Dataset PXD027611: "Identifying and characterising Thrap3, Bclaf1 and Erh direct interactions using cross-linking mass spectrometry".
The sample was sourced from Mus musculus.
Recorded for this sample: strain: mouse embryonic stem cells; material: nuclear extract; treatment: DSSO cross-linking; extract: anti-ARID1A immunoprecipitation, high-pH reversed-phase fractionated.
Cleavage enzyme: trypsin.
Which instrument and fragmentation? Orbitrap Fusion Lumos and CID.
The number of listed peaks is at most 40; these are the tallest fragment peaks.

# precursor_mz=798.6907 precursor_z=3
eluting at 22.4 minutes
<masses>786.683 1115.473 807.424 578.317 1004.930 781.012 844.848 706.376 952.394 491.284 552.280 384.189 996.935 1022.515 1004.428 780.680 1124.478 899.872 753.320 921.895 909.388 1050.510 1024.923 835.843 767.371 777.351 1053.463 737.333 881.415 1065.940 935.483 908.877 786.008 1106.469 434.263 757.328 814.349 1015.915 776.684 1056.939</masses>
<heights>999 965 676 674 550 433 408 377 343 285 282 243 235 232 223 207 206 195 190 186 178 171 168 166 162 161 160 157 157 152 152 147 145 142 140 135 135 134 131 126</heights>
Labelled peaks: 384.189 b4; 434.263 y4; 491.284 y5; 552.280 b6; 578.317 y6; 706.376 y7; 757.328 y15^2+; 767.371 b9; 807.424 y8; 814.349 y16^2+; 881.415 b10; 921.895 y19^2+; 935.483 y9; 996.935 y21-18^2+; 1050.510 y10; 1053.463 b12
What it could be:
1. APNTPASGANGDGSM(+15.99)S(+27.99)QTQSGSTVK (0.45)
2. APNTPASGANGDGS(+27.99)M(+15.99)SQTQSGSTVK (0.45)
The fragments leave the site open.
Protein: Protease 1 (P15636)
Species: Achromobacter lyticus
Observed mass: 2393.050 Da